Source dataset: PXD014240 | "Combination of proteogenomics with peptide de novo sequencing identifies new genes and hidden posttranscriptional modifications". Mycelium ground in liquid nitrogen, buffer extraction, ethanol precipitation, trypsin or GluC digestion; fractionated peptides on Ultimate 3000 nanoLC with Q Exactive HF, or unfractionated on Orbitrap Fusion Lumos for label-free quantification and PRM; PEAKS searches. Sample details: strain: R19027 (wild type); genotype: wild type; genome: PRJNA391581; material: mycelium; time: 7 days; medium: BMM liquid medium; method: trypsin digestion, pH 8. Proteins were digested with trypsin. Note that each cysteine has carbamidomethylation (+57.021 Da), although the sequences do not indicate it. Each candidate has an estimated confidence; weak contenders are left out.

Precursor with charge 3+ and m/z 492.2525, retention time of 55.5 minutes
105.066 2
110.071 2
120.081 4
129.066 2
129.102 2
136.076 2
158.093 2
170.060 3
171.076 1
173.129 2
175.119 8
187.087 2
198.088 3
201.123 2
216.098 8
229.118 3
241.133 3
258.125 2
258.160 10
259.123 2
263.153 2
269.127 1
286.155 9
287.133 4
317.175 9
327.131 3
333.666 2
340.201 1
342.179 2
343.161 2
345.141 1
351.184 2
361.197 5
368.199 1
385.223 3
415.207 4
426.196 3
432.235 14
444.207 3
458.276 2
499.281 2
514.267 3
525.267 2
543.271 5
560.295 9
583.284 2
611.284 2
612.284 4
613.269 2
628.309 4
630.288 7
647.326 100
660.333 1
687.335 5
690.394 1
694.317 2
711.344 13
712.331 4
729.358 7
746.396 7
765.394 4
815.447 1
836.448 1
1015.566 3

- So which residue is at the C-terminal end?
  Arginine (R).

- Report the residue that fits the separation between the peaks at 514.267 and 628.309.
  Observed difference: 114.042. Matching residue: asparagine (N). Residue mass: 114.043.

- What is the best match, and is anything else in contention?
  1. WVVENTVSQAWR: 99%

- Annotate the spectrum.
  y5 = 647.326, y3 = 432.235, b6-H2O = 711.344, a2 = 258.160, b2 = 286.155, y4 = 560.295, int. NT = 216.098, y1 = 175.119, y6 = 746.396, b6 = 729.358, y2 = 361.197, y4-NH3 = 543.271, b5 = 628.309, b6-NH3 = 712.331, int. SQA = 287.133, y3-NH3 = 415.207, b4 = 514.267, int. ENT-H2O = 327.131, int. VE = 229.118, b3 = 385.223, int. NT-H2O = 198.088, int. VENT = 444.207, int. TV = 201.123, int. VEN = 343.161, int. AW = 258.125, b5-NH3 = 611.284, int. TV-CO = 173.129, y1-NH3 = 158.093, int. ENT = 345.141

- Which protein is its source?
  Hydantoinase (SMACR_01476, A0A8S8ZRW5), residues 817 to 828.

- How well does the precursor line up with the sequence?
  Referenced to the computed m/z of 492.2528, the error is -0.5 ppm.

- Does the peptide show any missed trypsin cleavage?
  No missed sites.

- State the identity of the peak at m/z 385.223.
  m/z 385.223 corresponds to b3, i.e. the first 3 residues (WVV), charge 1+.